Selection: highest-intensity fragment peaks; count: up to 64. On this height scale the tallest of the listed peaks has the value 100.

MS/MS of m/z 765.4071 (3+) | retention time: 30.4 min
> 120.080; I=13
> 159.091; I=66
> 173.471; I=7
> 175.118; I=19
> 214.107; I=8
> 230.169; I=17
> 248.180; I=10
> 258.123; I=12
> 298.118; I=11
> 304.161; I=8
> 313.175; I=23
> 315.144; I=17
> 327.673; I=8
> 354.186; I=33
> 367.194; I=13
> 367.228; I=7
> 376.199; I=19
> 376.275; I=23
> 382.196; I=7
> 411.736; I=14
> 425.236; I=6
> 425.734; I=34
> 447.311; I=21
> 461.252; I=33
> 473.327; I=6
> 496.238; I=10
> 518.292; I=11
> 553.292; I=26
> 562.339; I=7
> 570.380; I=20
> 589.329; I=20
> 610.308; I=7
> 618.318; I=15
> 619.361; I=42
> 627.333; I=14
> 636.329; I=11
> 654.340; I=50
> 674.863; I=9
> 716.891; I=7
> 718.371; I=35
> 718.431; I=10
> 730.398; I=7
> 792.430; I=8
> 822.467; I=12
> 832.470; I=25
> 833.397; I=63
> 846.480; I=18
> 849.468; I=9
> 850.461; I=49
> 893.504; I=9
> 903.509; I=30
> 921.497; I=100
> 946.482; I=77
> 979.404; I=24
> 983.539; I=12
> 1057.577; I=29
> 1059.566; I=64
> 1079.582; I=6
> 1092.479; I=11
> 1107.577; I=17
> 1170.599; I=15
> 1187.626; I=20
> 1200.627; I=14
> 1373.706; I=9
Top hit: (tmt)-HADTPVAWQLLDEATIER - good, 90%
Mods: a TMT 6/10/11-plex tag on the N-terminus
Formula: C99[13C]4H161N26[15N]O32
Taxon: Chaetomium thermophilum
Measured neutral mass: 2293.199 Da
Peak annotations: b7 = 921.497 | y8 = 946.482 | Imm-W = 159.091 | y9 = 1059.566 | y7 = 833.397 | b4 = 654.340 | b6 = 850.461 | y6 = 718.371 | b6++ = 425.734 | b7++ = 461.252 | b3 = 553.292 | y10 = 1187.626 | y5 = 589.329 | y1 = 175.118 | b5++ = 376.199 | cleaved tag = 230.169 | b8 = 1107.577 | int. WQ = 315.144 | b9++ = 618.318 | y10-NH3 = 1170.599 | b5-H2O++ = 367.194 | a6 = 822.467 | int. AW = 258.123 | b4-H2O = 636.329 | y4 = 518.292 | y11 = 1373.706 | a7 = 893.504 | b10++ = 674.863 | y2 = 304.161 | b4++ = 327.673 | b1 = 367.228 | a8 = 1079.582
Another precursor seems to contribute: (tmt)-SDDDTSELFPNPSFGVAIR [z=3] - y8 = 846.480 | b7 = 979.404 | y10 = 1057.577 | b8 = 1092.479

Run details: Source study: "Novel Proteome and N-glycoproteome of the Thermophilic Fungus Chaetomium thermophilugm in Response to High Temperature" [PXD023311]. This sample is of Thermochaetoides thermophila origin. Proteolytic enzyme: trypsin. Recorded with HCD fragmentation (instrument: Q Exactive Plus).